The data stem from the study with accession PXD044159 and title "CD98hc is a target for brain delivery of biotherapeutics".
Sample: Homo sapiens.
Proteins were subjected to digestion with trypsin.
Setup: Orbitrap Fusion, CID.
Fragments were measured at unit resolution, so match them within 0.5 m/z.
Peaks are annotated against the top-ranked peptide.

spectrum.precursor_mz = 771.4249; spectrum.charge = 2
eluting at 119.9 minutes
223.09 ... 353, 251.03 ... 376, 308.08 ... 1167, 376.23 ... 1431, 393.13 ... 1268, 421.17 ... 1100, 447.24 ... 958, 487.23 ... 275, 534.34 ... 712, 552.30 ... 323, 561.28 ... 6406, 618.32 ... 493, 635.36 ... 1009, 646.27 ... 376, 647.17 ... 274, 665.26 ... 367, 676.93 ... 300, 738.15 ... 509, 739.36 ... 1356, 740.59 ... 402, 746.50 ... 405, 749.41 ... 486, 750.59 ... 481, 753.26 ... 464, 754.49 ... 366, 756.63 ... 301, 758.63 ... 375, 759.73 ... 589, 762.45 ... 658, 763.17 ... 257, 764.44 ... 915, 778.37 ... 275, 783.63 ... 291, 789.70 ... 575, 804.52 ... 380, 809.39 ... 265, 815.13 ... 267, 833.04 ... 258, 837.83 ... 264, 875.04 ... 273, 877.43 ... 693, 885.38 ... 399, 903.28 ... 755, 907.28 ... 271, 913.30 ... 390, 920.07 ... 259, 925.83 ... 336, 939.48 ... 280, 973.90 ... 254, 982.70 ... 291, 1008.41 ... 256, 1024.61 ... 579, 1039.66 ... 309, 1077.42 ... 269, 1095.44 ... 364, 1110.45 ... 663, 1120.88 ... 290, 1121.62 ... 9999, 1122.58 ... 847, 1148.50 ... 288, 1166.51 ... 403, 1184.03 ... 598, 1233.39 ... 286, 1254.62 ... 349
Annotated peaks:
| m/z | ion |
|---|---|
| 223.09 | a2 |
| 251.03 | b2 |
| 308.08 | b3 |
| 376.23 | y1 |
| 393.13 | a4 |
| 421.17 | b4 |
| 447.24 | y2 |
| 534.34 | y3 |
| 561.28 | y8^2 |
| 635.36 | y4 |
| 665.26 | b6 |
| 762.45 | p-H2O^2 |
| 764.44 | y5 |
| 778.37 | b7 |
| 877.43 | y6 |
| 1008.41 | b9 |
| 1024.61 | y7 |
| 1077.42 | b10-H2O |
| 1095.44 | b10 |
| 1121.62 | y8 |
| 1122.58 | y8 iso1 |
| 1148.50 | b11-H2O |
| 1166.51 | b11 |
Peptide call: SYGIPFIETSAK[TMT6plex]
Confidence: 99%
Chemical formula: C69[13C]4H113N14[15N]O21; Neutral mass: 1540.835 Da